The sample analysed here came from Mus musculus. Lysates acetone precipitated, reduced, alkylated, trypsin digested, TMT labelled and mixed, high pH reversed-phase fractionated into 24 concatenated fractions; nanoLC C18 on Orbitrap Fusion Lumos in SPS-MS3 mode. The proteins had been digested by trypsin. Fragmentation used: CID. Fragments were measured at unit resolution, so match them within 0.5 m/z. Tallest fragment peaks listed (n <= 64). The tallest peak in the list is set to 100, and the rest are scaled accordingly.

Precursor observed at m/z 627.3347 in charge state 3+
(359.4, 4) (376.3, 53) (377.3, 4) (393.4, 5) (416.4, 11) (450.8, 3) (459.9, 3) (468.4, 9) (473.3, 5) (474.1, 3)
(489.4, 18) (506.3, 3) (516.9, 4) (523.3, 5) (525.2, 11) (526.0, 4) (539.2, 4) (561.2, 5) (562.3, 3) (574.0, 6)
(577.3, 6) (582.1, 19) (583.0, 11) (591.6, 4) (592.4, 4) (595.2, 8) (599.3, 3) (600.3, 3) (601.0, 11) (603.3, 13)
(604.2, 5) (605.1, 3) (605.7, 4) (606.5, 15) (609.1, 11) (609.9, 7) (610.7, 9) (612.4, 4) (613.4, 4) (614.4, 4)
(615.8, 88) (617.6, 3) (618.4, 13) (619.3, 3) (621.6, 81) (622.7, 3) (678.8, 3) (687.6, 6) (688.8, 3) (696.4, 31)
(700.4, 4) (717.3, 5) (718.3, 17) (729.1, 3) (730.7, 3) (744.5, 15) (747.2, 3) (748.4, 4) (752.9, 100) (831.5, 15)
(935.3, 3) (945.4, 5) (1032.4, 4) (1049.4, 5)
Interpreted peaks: 376.3: y1 +K(tmt), 489.4: y2 +L, 603.3: y3 +N, 717.3: y4 +N, 468.4: y5++ +W(diox), 1049.4: y6 +N, 525.2: y6++, 718.3: b5, 831.5: b6 +I, 416.4: b6++, 945.4: b7 +N, 696.4: b10++ +W(diox)NN, 752.9: b11++ +L, 582.1: y7++ or b8++, 621.6: parent-H2O+++, 377.3: y1 isotope
Candidate peptides: {"(tmt)-TSDANINW(diox)NNLK(tmt)": "90%"}
Mods: a TMT 6/10/11-plex tag on the N-terminus, dioxidation on W8 and a TMT 6/10/11-plex tag on K12
Theoretical neutral mass: 1878.9841 Da
Mass error: -1.0 ppm
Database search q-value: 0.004
Source protein: Serotransferrin (TF, Q29443)
Order taken from the database: T1-N5